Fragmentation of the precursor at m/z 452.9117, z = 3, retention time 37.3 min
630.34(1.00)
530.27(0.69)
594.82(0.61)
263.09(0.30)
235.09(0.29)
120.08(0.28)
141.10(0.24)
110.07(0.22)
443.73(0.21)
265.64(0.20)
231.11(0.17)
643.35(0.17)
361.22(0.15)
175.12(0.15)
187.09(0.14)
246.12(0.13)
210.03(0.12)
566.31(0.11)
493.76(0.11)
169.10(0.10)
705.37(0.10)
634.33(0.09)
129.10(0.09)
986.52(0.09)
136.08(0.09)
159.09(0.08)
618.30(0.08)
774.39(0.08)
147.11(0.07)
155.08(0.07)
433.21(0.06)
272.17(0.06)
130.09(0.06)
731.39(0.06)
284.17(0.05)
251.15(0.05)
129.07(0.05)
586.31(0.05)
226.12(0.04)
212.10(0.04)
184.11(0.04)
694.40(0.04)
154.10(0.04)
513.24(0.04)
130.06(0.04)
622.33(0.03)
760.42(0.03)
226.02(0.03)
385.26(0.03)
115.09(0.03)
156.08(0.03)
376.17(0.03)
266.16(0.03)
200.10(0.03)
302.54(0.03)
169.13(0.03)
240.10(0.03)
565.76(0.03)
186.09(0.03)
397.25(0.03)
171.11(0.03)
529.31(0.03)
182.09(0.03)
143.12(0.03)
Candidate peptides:
#1 PAGPFRIPK[Carboxymethyl]C[Carbamidomethyl]R	0.75
#2 anything else	0.25
Annotation:
120.08 imm(F)
141.10 a2
169.10 b2
175.12 y1
226.12 b3
566.31 y8(2+)
586.31 y9-17(2+)
594.82 y9(2+)
618.30 y4
630.34 y10(2+)
731.39 y5

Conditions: Recorded for this sample: organism: Brassica napus; material: rapeseed protein isolate; extract: alkaline extraction, acid precipitation, soluble at pH 7.2, ultrafiltration 3 kDa. Enzyme: trypsin. Spectra from Orbitrap Exploris 480, fragmentation method HCD.